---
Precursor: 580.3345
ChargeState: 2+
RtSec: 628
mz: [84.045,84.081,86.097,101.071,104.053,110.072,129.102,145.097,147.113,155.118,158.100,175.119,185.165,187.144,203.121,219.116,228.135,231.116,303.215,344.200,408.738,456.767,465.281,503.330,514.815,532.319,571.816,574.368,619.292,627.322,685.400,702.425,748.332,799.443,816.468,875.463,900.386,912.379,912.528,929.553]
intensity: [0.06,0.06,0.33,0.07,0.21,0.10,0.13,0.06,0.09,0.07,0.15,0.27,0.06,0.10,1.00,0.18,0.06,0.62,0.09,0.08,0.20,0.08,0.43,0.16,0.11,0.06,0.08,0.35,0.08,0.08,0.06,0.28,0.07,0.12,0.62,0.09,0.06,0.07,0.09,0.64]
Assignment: MVLNQASLKR 0.99
PTMs: none
Calculated monoisotopic mass: 1158.6543 Da
Error: +0.1 ppm
Intensity explained: 81%
Measured neutral mass: 1158.654 Da
Stretches of unproven order: S7-L8
Fragment matches: 175.119 y1, 303.215 y2, 503.330 y4, 574.368 y5, 702.425 y6, 816.468 y7, 408.738 y7^2, 929.553 y8, 465.281 y8^2, 514.815 y9^2, 231.116 b2, 344.200 b3, 685.400 y6-NH3, 799.443 y7-NH3, 912.528 y8-NH3, 456.767 y8-NH3^2, 203.121 a2, 571.816 prec-NH3^2, 228.135 int LN, 84.045 Imm-Q-NH3, 84.081 Imm-K-NH3, 86.097 Imm-L/I, 101.071 Imm-Q, 104.053 Imm-M

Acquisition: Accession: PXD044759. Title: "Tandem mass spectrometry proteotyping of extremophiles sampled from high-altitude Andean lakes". Experimental condition: organism: unclassified Chromatiaceae bacterium; strain: isolate SS13; material: cells. Proteins were cut into peptides with trypsin. Acquisition was done on Q Exactive HF.